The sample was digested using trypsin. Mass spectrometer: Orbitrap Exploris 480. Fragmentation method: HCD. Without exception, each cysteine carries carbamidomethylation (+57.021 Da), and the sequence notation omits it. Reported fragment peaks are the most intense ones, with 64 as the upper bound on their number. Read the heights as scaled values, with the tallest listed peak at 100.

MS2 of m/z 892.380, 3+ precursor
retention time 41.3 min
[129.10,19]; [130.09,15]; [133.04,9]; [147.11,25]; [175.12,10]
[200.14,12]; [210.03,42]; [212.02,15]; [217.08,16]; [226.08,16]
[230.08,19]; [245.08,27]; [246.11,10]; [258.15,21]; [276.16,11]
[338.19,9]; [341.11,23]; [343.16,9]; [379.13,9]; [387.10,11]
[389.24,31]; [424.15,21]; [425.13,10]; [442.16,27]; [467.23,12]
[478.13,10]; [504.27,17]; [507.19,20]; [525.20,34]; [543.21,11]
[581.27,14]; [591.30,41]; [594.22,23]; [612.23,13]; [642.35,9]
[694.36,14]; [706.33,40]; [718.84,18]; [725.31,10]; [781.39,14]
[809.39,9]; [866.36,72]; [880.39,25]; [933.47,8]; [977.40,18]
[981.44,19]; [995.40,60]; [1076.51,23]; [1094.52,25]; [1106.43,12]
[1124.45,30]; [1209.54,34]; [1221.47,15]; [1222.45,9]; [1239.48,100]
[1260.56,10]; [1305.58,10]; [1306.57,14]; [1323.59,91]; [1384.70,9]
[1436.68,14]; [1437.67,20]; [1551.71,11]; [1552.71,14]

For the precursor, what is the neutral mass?
The calculation (m/z − 1.00728) × 3 returns 2674.118 Da.

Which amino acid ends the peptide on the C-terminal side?
K = lysine.

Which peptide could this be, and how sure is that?
[Gln->pyro-Glu]-QNDTTSIHTIDNIDEECDSDLEK
Match probability: 99%

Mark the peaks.
147.11 y1 | 276.16 y2 | 389.24 y3 | 504.27 y4 | 591.30 y5 | 706.33 y6 | 866.36 y7 | 995.40 y8 | 1124.45 y9 | 1239.48 y10 | 226.08 b2 | 341.11 b3 | 442.16 b4 | 543.21 b5 | 880.39 b8 | 981.44 b9 | 1094.52 b10 | 1209.54 b11 | 1323.59 b12 | 1436.68 b13 | 718.84 b13(2+) | 1551.71 b14 | 129.10 y1-H2O | 130.09 y1-NH3 | 258.15 y2-H2O | 977.40 y8-H2O | 1106.43 y9-H2O | 1221.47 y10-H2O | 1222.45 y10-NH3 | 424.15 b4-H2O | 425.13 b4-NH3 | 525.20 b5-H2O | 612.23 b6-H2O | 725.31 b7-H2O | 1076.51 b10-H2O | 1305.58 b12-H2O | 1306.57 b12-NH3 | 217.08 internal-DT | 230.08 internal-ND | 245.08 internal-DE | 338.19 internal-SIH | 343.16 internal-IDN | 467.23 internal-HTID | 478.13 internal-CDSD | 133.04 Imm-C(cam) | 1437.67 b13 isotope | 1552.71 b14 isotope

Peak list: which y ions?
y1, y2, y3, y4, y5, y6, y7, y8, y9 and y10.

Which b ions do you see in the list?
b2, b3, b4, b5, b8, b9, b10, b11, b12, b13 and b14.

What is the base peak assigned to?
That's y10 at m/z 1239.48, in other words the last 10 residues (DEECDSDLEK), charge 1+.

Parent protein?
Kinesin-like protein KIF20B isoform X1 (LOC113499871, A0A7E5W7P1), residues 667 to 689.